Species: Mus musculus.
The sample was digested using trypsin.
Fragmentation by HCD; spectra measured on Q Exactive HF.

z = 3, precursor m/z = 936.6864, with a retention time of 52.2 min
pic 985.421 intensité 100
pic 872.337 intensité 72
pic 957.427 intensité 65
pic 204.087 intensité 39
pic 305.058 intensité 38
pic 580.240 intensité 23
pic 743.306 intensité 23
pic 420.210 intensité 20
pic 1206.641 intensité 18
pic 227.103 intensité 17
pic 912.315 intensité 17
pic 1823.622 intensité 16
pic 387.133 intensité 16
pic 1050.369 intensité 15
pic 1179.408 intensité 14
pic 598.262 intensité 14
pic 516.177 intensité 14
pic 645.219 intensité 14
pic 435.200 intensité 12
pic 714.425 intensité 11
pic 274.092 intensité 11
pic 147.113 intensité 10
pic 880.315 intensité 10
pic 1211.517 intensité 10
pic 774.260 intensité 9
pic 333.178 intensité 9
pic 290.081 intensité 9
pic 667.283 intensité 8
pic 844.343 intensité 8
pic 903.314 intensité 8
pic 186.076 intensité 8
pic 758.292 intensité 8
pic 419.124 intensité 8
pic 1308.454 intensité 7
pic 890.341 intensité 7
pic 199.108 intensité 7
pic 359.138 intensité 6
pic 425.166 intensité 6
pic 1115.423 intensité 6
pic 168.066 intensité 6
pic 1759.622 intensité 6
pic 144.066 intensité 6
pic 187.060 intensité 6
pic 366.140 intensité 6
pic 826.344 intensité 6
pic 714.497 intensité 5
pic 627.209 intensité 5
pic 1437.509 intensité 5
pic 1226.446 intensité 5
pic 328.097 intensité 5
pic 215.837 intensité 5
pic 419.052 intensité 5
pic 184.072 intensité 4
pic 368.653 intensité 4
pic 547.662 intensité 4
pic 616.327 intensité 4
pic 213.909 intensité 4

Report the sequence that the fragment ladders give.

A neutral mass of 2807.037 Da follows from the precursor at m/z 936.6864 with charge 3+.

y series, read from the C-terminus, starting from water plus a proton (19.018):
y1 147.113: +128.095 = K
y? 333.178: +186.065 = possibly W, or A + D, or E + G
y? 420.210: +87.032 = S
y? 580.240: +160.030 = C(+57.02)
y? 743.306: +163.066 = Y
y? 890.341: +147.035 = M(+15.99)
y? 1050.369: +160.028 = C(+57.02)
y? 1179.408: +129.039 = E
y? 1308.454: +129.046 = E
y? 1437.509: +129.055 = E
y? 1823.622: +386.113 = an unread stretch
Final y -> MH+: 984.42 = an unread stretch

b ions, from the N-terminus, starting at a proton (1.007):
b? 435.200: +434.193 = an unread stretch
b? 598.262: +163.062 = Y
b? 758.292: +160.030 = C(+57.02)
b? 872.337: +114.045 = N
b? 985.421: +113.084 = L/I
b? 1211.517: +226.096 = possibly E + P

b 1211.517 plus y 1437.509 differs from the neutral mass plus two protons by 160.03 = C(+57.02)

Result: {434.193}YC[Carbamidomethyl]NL{226.096}C[Carbamidomethyl]EEEC[Carbamidomethyl]M[Oxidation]YC[Carbamidomethyl]S{186.065}K, incomplete where a mass is shown. Each L may be isoleucine.

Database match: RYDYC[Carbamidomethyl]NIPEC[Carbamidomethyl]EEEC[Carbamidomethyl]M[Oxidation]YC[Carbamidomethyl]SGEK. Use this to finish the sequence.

- RYD: calculated 434.191, observed 434.193
- PE: calculated 226.095, observed 226.096
- GE: calculated 186.064, observed 186.065
The peptide's calculated mass is 2807.028 Da.

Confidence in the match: 99%
Matched peaks: 985.421 b7+; 872.337 b6+; 957.427 a7+; 580.240 y5+; 743.306 y6+; 420.210 y4+; 227.103 int. PE; 912.315 y14++; 1823.622 y14+; 387.133 int. PEC[Carbamidomethyl]; 1050.369 y8+; 1179.408 y9+; 598.262 b4+; 516.177 int. PEC[Carbamidomethyl]E; 645.219 int. PEC[Carbamidomethyl]EE; 435.200 b3+; 147.113 y1+; 880.315 y14-CH4SO++; 1211.517 b9+; 774.260 int. PEC[Carbamidomethyl]EEE; 333.178 y3+; 290.081 int. EC[Carbamidomethyl]; 844.343 a6+; 903.314 y14-H2O++; 758.292 b5+; 419.124 int. EC[Carbamidomethyl]E; 1308.454 y10+; 890.341 y7+; 199.108 int. PE-CO; 1759.622 y14-CH4SO+; 826.344 y7-CH4SO+; 1437.509 y11+